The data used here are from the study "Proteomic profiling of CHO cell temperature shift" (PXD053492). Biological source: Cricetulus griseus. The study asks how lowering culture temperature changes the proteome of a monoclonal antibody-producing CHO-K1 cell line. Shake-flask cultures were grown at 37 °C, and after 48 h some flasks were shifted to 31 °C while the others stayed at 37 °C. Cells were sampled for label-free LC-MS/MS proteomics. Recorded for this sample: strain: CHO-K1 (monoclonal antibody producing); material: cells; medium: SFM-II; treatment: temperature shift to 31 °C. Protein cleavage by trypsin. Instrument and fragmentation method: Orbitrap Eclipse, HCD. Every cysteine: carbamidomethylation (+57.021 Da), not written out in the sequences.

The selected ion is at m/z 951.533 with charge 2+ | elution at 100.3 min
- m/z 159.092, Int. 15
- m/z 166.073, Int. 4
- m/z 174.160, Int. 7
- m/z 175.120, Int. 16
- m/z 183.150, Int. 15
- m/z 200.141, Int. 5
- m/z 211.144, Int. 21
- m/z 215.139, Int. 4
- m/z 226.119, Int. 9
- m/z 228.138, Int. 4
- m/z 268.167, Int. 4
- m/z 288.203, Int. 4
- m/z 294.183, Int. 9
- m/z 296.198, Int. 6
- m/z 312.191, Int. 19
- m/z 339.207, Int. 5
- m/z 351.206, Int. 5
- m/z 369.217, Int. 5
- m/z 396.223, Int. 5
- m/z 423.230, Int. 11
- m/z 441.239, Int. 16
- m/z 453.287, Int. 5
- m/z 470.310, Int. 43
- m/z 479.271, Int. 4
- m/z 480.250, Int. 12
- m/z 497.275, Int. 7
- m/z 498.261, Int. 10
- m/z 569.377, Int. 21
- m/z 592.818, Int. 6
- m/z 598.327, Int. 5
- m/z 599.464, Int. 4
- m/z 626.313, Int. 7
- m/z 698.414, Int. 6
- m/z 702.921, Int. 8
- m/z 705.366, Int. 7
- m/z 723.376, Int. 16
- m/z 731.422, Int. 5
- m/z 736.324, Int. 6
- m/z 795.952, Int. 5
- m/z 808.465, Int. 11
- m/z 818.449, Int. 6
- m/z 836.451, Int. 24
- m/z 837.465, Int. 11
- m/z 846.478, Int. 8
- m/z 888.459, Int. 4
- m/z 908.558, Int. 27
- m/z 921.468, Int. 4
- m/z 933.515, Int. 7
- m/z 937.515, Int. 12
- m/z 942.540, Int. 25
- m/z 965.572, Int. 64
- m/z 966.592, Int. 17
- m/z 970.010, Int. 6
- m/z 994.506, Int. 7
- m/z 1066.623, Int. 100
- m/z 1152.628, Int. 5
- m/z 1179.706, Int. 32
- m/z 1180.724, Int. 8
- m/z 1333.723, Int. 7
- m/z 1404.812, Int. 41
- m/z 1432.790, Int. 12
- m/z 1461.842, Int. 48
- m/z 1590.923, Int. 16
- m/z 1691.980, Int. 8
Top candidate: PLTEGPQITGPIEVPVVR
Confidence: 0.99
Chemical formula: C86H144N22O26
Matched intensity: 80%
Bond coverage: 12 of 17
Observed mass: 1901.051 Da
Assignments:
1066.62 y10
965.57 y9
1461.84 y14
470.31 y4
1404.81 y13
1179.71 y11
908.56 y8
942.54 prec-H2O^2+
836.45 b8
211.14 b2
569.38 y5
312.19 b3
723.38 b7
441.24 b4
175.12 y1
183.15 a2
937.52 b9
1432.79 b14
480.25 b5-H2O
837.47 y16-H2O^2+
423.23 b4-H2O
498.26 b5
294.18 b3-H2O
226.12 internal PQ
702.92 y13^2+
846.48 y16^2+
1333.72 b13
497.28 internal PQITG
705.37 b7-H2O
994.51 b10
698.41 y6
296.20 internal VPV
818.45 b8-H2O
731.42 y14^2+
453.29 y4-NH3
396.22 internal GPQI
795.95 y15^2+
215.14 internal LT
268.17 internal GPI